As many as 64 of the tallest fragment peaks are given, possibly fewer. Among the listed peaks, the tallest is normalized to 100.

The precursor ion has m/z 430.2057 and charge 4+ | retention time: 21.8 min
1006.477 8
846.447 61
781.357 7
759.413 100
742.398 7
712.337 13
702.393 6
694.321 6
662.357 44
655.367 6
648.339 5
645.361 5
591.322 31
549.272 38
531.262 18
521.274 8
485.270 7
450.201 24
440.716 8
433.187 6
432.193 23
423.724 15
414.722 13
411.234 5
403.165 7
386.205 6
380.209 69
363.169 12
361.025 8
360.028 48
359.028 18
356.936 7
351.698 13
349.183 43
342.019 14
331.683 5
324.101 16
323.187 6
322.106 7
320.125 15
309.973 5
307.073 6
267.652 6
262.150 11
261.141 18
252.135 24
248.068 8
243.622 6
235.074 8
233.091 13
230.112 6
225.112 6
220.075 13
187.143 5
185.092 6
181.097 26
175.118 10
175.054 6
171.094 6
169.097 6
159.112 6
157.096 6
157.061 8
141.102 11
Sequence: KSM(ox)SVYC(cam)SPAK(gg)SSR [99%]
Mods: oxidation on M3, carbamidomethylation on C7 and a diglycine remnant of ubiquitin on K11
Elemental formula: C69H116N22O25S2
Monoisotopic mass: 1716.7923 Da
Explained intensity: 67%
Bonds covered: 11 of 13
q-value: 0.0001
Protein match: Sarcoplasmic/endoplasmic reticulum calcium ATPase 1 (Atp2a1, Q8R429)
Residues: 492-505
Protein's organism: Mus musculus
Peak identities:
175.118 y1
262.150 y2
349.183 y3
591.322 y4
662.357 y5
331.683 y5^2+
759.413 y6
380.209 y6^2+
846.447 y7
423.724 y7^2+
1006.477 y8
363.169 b3
450.201 b4
549.272 b5
712.337 b6
414.722 y7-H2O^2+
386.205 b4-CH4SO
432.193 b4-H2O
485.270 b5-CH4SO
531.262 b5-H2O
648.339 b6-CH4SO
694.321 b6-H2O
521.274 a5
141.102 PA-CO internal
157.096 SP-CO internal
169.097 PA internal
185.092 SP internal
220.075 C(cam)S-CO internal
235.074 SM(ox) internal
248.068 C(cam)S internal
322.106 SM(ox)S internal
324.101 YC(cam) internal
411.234 PAK(gg) internal

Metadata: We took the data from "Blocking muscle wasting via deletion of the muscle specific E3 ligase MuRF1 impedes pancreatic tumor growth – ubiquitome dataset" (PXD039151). Sample from Mus musculus. The study asks whether the muscle-specific E3 ubiquitin ligase MuRF1 is required for muscle wasting caused by pancreatic cancer. Wild-type and MuRF1 knockout mice received orthotopic KPC pancreatic tumor cells or saline (sham), and tibialis anterior muscles were collected over tumor progression. This dataset covers the ubiquitinome, measured on pooled muscle samples per group. The sample: material: tibialis anterior muscle (pooled); extract: diGly (K-ε-GG) ubiquitin remnant peptide enrichment. Proteolysis: trypsin. Spectra were recorded on Orbitrap Fusion Lumos using HCD fragmentation.